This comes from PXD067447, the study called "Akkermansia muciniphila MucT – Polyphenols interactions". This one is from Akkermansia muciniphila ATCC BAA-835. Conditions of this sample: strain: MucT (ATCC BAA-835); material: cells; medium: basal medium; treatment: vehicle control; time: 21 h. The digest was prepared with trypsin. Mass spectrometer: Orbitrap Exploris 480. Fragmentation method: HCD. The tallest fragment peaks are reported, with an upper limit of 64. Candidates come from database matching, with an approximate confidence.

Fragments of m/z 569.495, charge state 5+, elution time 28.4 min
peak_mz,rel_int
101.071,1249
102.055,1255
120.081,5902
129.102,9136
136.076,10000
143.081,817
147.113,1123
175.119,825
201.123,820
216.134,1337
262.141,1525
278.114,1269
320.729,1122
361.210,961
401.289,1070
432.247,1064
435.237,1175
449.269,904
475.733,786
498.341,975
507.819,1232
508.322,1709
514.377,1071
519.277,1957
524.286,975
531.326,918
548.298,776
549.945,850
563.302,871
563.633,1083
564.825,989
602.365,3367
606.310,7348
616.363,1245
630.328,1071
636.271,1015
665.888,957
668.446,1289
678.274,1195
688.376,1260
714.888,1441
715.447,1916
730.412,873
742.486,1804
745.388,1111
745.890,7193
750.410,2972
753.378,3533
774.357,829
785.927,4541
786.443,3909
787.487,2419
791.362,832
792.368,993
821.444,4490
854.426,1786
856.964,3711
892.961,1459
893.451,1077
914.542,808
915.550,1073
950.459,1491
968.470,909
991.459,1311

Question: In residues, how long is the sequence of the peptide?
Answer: Residue count: 28.

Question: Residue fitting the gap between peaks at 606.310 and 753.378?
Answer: The residue matching the gap of 147.068 is phenylalanine (F), residue mass 147.068.

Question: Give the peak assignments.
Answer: {"147.113": "y1", "262.141": "y2", "361.210": "y3", "432.247": "y4", "519.277": "y5", "606.310": "y6", "753.378": "y7", "854.426": "y8", "968.470": "y9", "129.102": "b2²⁺", "498.341": "b5", "668.446": "b7", "714.888": "b14²⁺", "750.410": "b15²⁺", "785.927": "b16²⁺", "524.286": "b16³⁺", "821.444": "b17²⁺", "856.964": "b18²⁺", "950.459": "y9-H2O", "475.733": "y9-H2O²⁺", "143.081": "AA internal", "278.114": "YN internal", "102.055": "immonium E", "120.081": "immonium F", "136.076": "immonium Y"}

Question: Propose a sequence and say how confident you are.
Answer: {"KKVAAAVETSDKEAAAAAYNTFSSAVDK": "99%"}
Probably co-isolated: SKDMESIQAIADRIK, charge 3, m/z 568.97; its peaks: b2 216.134, y4 531.326, y5 602.365, b6 678.274, y6 715.447, b7 791.362, y8 914.542